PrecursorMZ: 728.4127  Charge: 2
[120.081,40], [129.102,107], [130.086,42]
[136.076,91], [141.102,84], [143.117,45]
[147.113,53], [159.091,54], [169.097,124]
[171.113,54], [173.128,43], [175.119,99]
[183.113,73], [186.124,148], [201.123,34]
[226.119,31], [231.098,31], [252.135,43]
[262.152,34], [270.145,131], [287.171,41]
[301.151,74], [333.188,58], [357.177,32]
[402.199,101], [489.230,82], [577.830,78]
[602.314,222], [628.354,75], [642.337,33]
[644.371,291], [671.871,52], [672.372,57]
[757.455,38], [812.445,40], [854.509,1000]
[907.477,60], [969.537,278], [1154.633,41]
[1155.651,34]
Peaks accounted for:
| m/z | ion |
|---|---|
| 175.119 | y1 +R |
| 262.152 | y2 +S |
| 333.188 | y3 +A |
| 644.371 | y6 +PTI |
| 757.455 | y7 +L |
| 854.509 | y8 +P |
| 969.537 | y9 +D |
| 577.830 | y10^2 +K(+57.02) |
| 628.354 | y11^2 +T |
| 671.871 | y12^2 +S |
| 201.123 | b2 +LS |
| 602.314 | b5 +TK(+57.02)D |
| 812.445 | b7 +PL |
| 183.113 | b2-H2O |
| 173.128 | a2 |
| 287.171 | TK(+57.02) internal |
| 301.151 | K(+57.02)D internal |
| 402.199 | TK(+57.02)D internal |
| 489.230 | STK(+57.02)D internal |
| 672.372 | y12^2 13C |
Proposed peptide: LSTK(+57.02)DPLPTIASR [probable, 90%]
Modified residues: carbamidomethylation on K4
Error: +1.1 ppm
Bonds covered: 10 of 12
Source protein: Large ribosomal subunit protein mL37 (MRPL37, Q9BZE1)

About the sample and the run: This one is from Homo sapiens. Conditions of this sample: strain: HEK293T; material: cells; treatment: paclitaxel (mitotic arrest); time: mitosis; medium: DMEM with 10% fetal bovine serum; extract: anti-FLAG immunoprecipitation, in-gel digest. The digest was prepared with trypsin. Instrument: Q Exactive HF (fragmentation by HCD).